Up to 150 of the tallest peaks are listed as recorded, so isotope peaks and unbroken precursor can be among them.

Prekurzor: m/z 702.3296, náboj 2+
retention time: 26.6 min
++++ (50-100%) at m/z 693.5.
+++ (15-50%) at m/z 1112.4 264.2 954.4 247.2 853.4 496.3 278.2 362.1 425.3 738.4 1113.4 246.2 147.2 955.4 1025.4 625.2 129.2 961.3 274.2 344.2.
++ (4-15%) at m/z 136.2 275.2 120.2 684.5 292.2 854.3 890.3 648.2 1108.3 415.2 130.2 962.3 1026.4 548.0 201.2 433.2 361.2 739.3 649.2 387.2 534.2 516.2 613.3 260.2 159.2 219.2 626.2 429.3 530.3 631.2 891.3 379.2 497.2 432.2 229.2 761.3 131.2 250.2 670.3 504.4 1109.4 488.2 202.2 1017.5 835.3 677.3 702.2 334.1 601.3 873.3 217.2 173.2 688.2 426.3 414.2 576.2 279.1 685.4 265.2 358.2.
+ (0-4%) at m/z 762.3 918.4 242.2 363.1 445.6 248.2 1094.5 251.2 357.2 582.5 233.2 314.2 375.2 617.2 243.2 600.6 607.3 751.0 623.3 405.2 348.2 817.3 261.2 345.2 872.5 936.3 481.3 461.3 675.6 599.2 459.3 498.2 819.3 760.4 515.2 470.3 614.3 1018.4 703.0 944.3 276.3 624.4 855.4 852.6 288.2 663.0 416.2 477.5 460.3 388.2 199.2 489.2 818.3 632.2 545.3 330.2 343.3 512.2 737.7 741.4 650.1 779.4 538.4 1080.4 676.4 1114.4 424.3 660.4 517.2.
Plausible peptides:
#1 QYSATDLEAFMK	99%
Modifications: none; Molecular formula: C62H94N14O21S; Bond coverage: 10 of 11; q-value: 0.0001; Residues the ladder does not order: Q1-Y2
Identified fragments: imm. F 120.2 | imm. Y 136.2 | y(1) 147.2 | a(2) 264.2 | b(2)-H2O 274.2 | y(2) 278.2 | b(2) 292.2 | b(3)-NH3 362.1 | b(3)-NH3 isotope 363.1 | b(3) 379.2 | y(3) 425.3 | y(3) isotope 426.3 | b(4)-H2O 432.2 | b(4)-NH3 433.2 | y(4) 496.3 | y(4) isotope 497.2 | b(5)-NH3 534.2 | y(5) 625.2 | y(5) isotope 626.2 | b(6)-H2O 648.2 | precursor-H2O^2+ 693.5 | y(6) 738.4 | y(6) isotope 739.3 | b(7)-H2O 761.3 | b(7) 779.4 | y(7) 853.4 | y(7) isotope 854.3 | b(8)-H2O 890.3 | y(8) 954.4 | y(8) isotope 955.4 | b(9)-H2O 961.3 | b(9)-H2O isotope 962.3 | y(9) 1025.4 | y(9) isotope 1026.4 | b(10)-H2O 1108.3 | y(10) 1112.4 | y(10) isotope 1113.4

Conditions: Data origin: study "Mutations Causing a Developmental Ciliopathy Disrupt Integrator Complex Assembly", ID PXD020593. The study's record names Drosophila melanogaster and Homo sapiens. Recorded for this sample: strain: S2. Digest: trypsin. Instrument = Orbitrap Fusion. The fragment scans are low resolution (about ±0.5 m/z).